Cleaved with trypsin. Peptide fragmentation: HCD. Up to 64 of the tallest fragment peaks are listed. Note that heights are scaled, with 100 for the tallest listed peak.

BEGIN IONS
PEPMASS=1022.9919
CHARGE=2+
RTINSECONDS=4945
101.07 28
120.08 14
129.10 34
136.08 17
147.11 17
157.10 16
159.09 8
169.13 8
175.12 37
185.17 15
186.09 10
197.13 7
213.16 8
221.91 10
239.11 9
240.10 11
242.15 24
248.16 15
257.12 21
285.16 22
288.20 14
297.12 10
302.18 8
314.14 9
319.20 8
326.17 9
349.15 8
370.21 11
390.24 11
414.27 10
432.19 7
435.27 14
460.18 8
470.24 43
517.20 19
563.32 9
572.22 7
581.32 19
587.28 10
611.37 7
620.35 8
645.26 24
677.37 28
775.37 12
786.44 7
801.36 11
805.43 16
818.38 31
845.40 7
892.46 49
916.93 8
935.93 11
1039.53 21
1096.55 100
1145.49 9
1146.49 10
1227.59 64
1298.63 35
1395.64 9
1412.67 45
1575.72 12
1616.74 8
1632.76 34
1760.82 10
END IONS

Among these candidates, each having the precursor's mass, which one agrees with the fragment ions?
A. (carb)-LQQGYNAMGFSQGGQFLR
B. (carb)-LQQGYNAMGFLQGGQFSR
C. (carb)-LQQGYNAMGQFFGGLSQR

A: (carb)-LQQGYNAMGFSQGGQFLR.

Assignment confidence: firm
Annotated peaks: imm. Q = 101.07, imm. F = 120.08, a1+ = 129.10, imm. Y = 136.08, b1+ = 157.10, y1+ = 175.12, int QG = 186.09, int QQ = 257.12, b2+ = 285.16, y2+ = 288.20, int QQG = 314.14, int QGY = 349.15, y3+ = 435.27, b4+ = 470.24, y5+ = 620.35, y6+ = 677.37, b7-NH3+ = 801.36, y7+ = 805.43, b7+ = 818.38, y8+ = 892.46, y17-H2O++ = 935.93, y9+ = 1039.53, y10+ = 1096.55, y11+ = 1227.59, y12+ = 1298.63, y13-NH3+ = 1395.64, y13+ = 1412.67, y14+ = 1575.72, y15+ = 1632.76, y16+ = 1760.82